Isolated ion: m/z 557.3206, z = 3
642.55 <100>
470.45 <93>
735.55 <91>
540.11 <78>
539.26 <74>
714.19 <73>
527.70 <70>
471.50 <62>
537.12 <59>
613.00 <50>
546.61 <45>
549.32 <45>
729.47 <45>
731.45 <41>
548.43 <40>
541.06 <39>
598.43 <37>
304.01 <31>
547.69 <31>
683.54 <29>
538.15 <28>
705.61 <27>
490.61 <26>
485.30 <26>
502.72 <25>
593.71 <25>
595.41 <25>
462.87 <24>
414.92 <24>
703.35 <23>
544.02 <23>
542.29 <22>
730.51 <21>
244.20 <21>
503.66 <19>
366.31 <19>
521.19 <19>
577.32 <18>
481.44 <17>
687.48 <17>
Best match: GRLFQEPLMLQIPK - 0.90
Modified residues: none | Formula: C77H128N20O19S | Monoisotopic mass: 1668.9385 Da | Precursor mass error: +0.9 ppm | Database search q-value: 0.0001 | From protein: Procathepsin L (Ctsl, P07154) | Protein positions: 103-116 | Taxon: Rattus norvegicus | Order taken from the database: G1-E6, Q11-I12, P13-K14
Annotated peaks: 470.45 y8^2; 714.19 b12^2; 537.12 b9^2; 729.47 y6; 731.45 b6; 598.43 y5; 485.30 y4; 593.71 b10^2; 414.92 b7^2; 730.51 y6 isotope; 244.20 y2; 366.31 b6^2

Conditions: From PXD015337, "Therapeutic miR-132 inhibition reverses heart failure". Sample: Rattus norvegicus. Sample details: material: neonatal rat cardiomyocytes, membrane protein fraction. The protease used was trypsin. Acquisition instrument: Orbitrap Fusion Lumos. MS2 resolution: low (0.5 m/z tolerance).